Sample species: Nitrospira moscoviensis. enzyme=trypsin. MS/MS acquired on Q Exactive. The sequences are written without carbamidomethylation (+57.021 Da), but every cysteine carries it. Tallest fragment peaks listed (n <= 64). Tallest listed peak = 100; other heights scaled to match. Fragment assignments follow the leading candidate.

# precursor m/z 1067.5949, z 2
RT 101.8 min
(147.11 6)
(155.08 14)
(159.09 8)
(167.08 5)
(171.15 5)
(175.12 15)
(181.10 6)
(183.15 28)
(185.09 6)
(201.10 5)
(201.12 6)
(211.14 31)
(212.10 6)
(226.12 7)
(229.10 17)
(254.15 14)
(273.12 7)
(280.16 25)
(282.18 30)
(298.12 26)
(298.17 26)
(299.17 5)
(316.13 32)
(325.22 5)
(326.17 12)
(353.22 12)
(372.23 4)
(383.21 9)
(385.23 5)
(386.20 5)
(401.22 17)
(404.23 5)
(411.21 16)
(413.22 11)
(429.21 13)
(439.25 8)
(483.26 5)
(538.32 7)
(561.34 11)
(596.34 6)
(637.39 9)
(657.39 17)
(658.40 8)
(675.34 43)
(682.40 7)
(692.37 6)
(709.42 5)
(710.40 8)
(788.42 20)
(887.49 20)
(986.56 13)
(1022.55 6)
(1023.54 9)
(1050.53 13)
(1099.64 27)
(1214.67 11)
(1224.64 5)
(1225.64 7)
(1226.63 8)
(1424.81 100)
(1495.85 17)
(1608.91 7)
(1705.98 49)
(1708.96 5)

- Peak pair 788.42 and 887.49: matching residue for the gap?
  The two peaks differ by 99.07; this matches valine (V), residue mass 99.07.

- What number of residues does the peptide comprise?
  21 residues.

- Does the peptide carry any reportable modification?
  No, nothing to report.

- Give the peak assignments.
  1424.81 y14 | 1705.98 y17 | 675.34 y7 | 316.13 b3 | 211.14 int LP | 282.18 int PLA | 183.15 int LP-CO | 1099.64 y11 | 298.12 b3-H2O | 298.17 int PSL | 280.16 int PSL-H2O | 887.49 y9 | 788.42 y8 | 1495.85 y15 | 401.22 a4 | 229.10 b2 | 411.21 b4-H2O | 175.12 y1 | 986.56 y10 | 429.21 b4 | 326.17 int PID | 1214.67 y12 | 637.39 int PIDLVV | 538.32 int PIDLV | 1608.91 y16 | 185.09 int PS | 692.37 b7-H2O | 201.12 int SL | 167.08 int PS-H2O | 201.10 a2 | 404.23 y4

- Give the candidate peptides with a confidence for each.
  MPSLPLAPIDLVVLPSSSAAR
Assignment confidence: near certain, 99%

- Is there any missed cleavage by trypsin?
  None.